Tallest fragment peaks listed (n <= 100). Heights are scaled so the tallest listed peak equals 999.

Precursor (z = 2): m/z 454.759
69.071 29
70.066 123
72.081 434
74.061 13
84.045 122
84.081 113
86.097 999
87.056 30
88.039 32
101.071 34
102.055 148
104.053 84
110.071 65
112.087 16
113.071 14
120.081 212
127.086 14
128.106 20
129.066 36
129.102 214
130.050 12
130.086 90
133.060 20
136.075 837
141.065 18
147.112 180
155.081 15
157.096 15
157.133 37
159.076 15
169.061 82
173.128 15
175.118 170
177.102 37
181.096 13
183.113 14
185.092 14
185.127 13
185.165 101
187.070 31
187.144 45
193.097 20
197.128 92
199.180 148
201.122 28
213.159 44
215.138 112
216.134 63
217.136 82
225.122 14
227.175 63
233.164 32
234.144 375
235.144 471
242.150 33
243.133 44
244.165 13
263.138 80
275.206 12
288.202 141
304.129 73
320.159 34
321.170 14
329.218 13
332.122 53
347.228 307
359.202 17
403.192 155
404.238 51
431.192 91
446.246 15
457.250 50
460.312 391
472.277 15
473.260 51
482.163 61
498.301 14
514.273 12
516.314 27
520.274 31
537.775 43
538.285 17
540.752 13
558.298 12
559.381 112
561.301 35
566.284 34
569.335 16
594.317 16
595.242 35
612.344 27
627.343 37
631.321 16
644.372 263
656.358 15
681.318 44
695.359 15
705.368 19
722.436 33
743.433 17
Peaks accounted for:
- 147.112: y1 +K
- 234.144: y2 +S
- 347.228: y3 +L
- 460.312: y4 +I
- 559.381: y5 +V
- 722.436: y6 +Y
- 187.070: b2 +EG
- 129.102: y1-H2O
- 130.086: y1-NH3
- 216.134: y2-H2O
- 329.218: y3-H2O
- 169.061: b2-H2O
- 332.122: b3-H2O
- 431.192: b4-H2O
- 102.055: a1
- 159.076: a2
- 446.246: precursor-NH3^2
- 173.128: internal-LS-CO
- 183.113: internal-LS-H2O
- 185.165: internal-VI-CO
- 199.180: internal-IL-CO
- 201.122: internal-LS
- 213.159: internal-VI
- 227.175: internal-IL
- 235.144: internal-YV-CO
- 263.138: internal-YV
- 320.159: internal-GYV
- 72.081: immonium V
- 84.045: immonium E-H2O
- 84.081: immonium K-NH3
- 86.097: immonium L/I
- 136.075: immonium Y
Ranking:
1. EGYVILSK (99%)
Theoretical neutral mass: 907.5015 Da
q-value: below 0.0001
Protein match: Laminin subunit alpha (A0A7M7Q8R6)
Taxon: Nasonia vitripennis
Precursor neutral mass: 907.503 Da
Residues whose order the peaks leave open: E1-G2

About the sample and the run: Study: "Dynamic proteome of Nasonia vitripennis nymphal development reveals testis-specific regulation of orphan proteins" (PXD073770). Sample species: Nasonia vitripennis. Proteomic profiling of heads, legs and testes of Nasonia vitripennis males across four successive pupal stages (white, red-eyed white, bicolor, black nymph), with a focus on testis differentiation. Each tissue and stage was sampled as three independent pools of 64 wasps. For digestion, trypsin was used. Instrument used: Q Exactive HF.